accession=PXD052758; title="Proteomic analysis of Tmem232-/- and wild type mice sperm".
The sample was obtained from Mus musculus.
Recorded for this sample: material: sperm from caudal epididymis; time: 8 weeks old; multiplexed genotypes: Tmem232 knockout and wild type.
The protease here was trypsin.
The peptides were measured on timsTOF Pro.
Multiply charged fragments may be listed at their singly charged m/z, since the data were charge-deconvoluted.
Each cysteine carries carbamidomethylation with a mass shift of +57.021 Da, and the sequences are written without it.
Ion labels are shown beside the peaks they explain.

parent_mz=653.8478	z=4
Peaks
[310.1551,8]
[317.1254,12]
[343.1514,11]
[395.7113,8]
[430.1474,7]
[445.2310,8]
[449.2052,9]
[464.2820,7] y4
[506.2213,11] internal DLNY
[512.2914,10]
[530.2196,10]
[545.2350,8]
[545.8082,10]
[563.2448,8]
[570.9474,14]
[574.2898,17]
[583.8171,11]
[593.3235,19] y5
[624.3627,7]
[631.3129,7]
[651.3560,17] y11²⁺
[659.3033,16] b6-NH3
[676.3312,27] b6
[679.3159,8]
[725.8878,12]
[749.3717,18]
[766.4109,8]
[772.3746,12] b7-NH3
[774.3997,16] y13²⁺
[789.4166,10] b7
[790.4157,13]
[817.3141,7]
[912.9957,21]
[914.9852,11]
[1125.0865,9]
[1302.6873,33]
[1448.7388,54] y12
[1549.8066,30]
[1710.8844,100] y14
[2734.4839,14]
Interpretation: LGDLNYLIYVFPDRPKDEVFAK (90%)
Molecular formula: C124H186N28O34; Theoretical neutral mass: 2611.3686 Da; Mass error: -2.5 ppm; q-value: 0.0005; Protein match: Signal transducer and activator of transcription 5A (Stat5a, P42230); Position in protein: 660-681; Precursor neutral mass: 2611.362 Da; Residues the ladder does not order: L1-Y6, P12-D17, V19-K22